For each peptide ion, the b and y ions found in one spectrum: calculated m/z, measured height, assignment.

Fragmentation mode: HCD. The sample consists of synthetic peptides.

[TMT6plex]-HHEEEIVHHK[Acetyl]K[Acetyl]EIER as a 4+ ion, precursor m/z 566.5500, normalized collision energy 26
{886.499, 18%} (y6)
{880.452, 37%} (y13++)
{815.931, 82%} (y12++)
{751.410, 26%} (y11++)
{716.394, 26%} (y5)
{697.027, 18%} (b14+++)
{686.888, 24%} (y10++)
{633.331, 56%} (b3)
{632.990, 99%} (y14+++)
{630.346, 17%} (y9++)
{620.817, 56%} (b8++)
{587.304, 36%} (y13+++)
{580.812, 19%} (y8++)
{552.288, 25%} (b7++)
{544.290, 25%} (y12+++)
{516.602, 20%} (b10+++)
{512.283, 100%} (y7++)
{504.288, 25%} (b2)
{446.212, 40%} (b5++)
{443.753, 15%} (y6++)
{381.690, 46%} (b4++)
{367.229, 55%} (b1)
{317.169, 92%} (b3++)
{252.648, 37%} (b2++)
{175.119, 41%} (y1)

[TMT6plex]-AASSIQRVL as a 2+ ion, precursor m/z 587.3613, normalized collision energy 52
{873.515, 2%} (y8)
{787.451, 8%} (b6)
{715.446, 3%} (y6)
{659.393, 13%} (b5)
{628.414, 2%} (y5)
{546.308, 100%} (b4)
{515.330, 4%} (y4)
{459.276, 65%} (b3)
{387.271, 7%} (y3)
{372.244, 39%} (b2)
{301.207, 45%} (b1)
{231.170, 16%} (y2)
{132.102, 4%} (y1)

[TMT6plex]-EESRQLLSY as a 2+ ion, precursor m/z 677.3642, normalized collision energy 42
{995.516, 35%} (y8)
{866.473, 55%} (y7)
{779.441, 10%} (y6)
{731.389, 86%} (b4)
{586.827, 12%} (b8++)
{575.287, 61%} (b3)
{543.311, 12%} (b7++)
{488.255, 100%} (b2)
{486.769, 18%} (b6++)
{430.227, 45%} (b5++)
{366.198, 96%} (b4++)
{359.213, 57%} (b1)
{269.113, 37%} (y2)
{182.081, 53%} (y1)

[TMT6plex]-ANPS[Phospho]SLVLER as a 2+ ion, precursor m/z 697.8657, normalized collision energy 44
{716.430, 9%} (y6)
{629.398, 5%} (y5)
{516.314, 7%} (y4)
{512.303, 2%} (b3)
{417.246, 11%} (y3)
{415.250, 70%} (b2)
{304.162, 13%} (y2)
{301.207, 62%} (b1)
{175.119, 100%} (y1)

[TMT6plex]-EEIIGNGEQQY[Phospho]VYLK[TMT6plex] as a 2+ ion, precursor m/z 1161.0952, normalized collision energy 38
{1607.767, 4%} (y11)
{1570.699, 3%} (b11)
{1550.745, 2%} (y10)
{1436.702, 6%} (y9)
{1327.669, 8%} (b10)
{1199.611, 11%} (b9)
{1071.552, 15%} (b8)
{994.521, 8%} (y5)
{942.509, 8%} (b7)
{885.488, 18%} (b6)
{771.445, 16%} (b5)
{751.492, 20%} (y4)
{714.424, 46%} (b4)
{652.423, 48%} (y3)
{601.339, 73%} (b3)
{489.360, 31%} (y2)
{488.255, 100%} (b2)
{376.276, 76%} (y1)
{359.213, 35%} (b1)

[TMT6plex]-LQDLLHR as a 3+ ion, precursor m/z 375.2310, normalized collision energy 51
{586.340, 14%} (b3)
{538.346, 1%} (y4)
{471.313, 18%} (b2)
{425.262, 9%} (y3)
{343.254, 70%} (b1)
{312.178, 27%} (y2)
{175.119, 100%} (y1)
{156.593, 7%} (y2++)

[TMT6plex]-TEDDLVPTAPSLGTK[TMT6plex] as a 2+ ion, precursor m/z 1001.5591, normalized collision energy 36
{1542.858, 1%} (y13)
{1427.831, 4%} (y12)
{1312.804, 6%} (y11)
{1199.720, 9%} (y10)
{1171.604, 8%} (b9)
{1100.651, 100%} (y9)
{1003.599, 5%} (y8)
{999.520, 2%} (b7)
{902.467, 89%} (b6)
{831.514, 65%} (y6)
{803.398, 80%} (b5)
{734.461, 4%} (y5)
{690.314, 97%} (b4)
{647.429, 9%} (y4)
{575.287, 28%} (b3)
{550.829, 1%} (y9++)
{534.345, 27%} (y3)
{477.323, 9%} (y2)
{460.260, 9%} (b2)
{376.276, 18%} (y1)
{331.218, 6%} (b1)

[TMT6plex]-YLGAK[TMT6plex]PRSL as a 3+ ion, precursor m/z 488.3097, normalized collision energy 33
{1070.688, 2%} (y8)
{957.604, 4%} (y7)
{634.376, 5%} (b4)
{563.339, 9%} (b3)
{544.847, 3%} (b6++)
{535.848, 19%} (y8++)
{506.318, 5%} (b2)
{496.321, 100%} (b5++)
{479.306, 11%} (y7++)
{472.288, 10%} (y4)
{415.276, 2%} (y5++)
{393.234, 14%} (b1)
{219.134, 6%} (y2)
{132.102, 3%} (y1)

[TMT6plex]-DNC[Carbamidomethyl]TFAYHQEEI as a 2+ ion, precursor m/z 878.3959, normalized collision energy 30
{1238.546, 24%} (b8)
{1101.487, 96%} (b7)
{938.424, 71%} (b6)
{889.405, 5%} (y7)
{867.387, 28%} (b5)
{818.368, 10%} (y6)
{812.849, 100%} (b11++)
{748.327, 95%} (b10++)
{720.318, 14%} (b4)
{683.806, 99%} (b9++)
{655.305, 33%} (y5)
{619.777, 48%} (b8++)
{619.271, 10%} (b3)
{518.246, 9%} (y4)
{459.240, 3%} (b2)
{345.197, 17%} (b1)
{261.145, 2%} (y2)
{132.102, 1%} (y1)

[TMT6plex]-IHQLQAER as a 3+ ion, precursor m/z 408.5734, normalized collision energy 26
{744.400, 12%} (y6)
{721.456, 5%} (b4)
{616.341, 51%} (y5)
{608.372, 17%} (b3)
{525.301, 2%} (b7++)
{503.257, 70%} (y4)
{480.313, 76%} (b2)
{460.779, 4%} (b6++)
{441.233, 3%} (y7++)
{425.261, 11%} (b5++)
{375.199, 35%} (y3)
{372.704, 3%} (y6++)
{361.232, 16%} (b4++)
{343.254, 25%} (b1)
{308.674, 3%} (y5++)
{304.690, 100%} (b3++)
{252.132, 2%} (y4++)
{240.660, 19%} (b2++)
{175.119, 23%} (y1)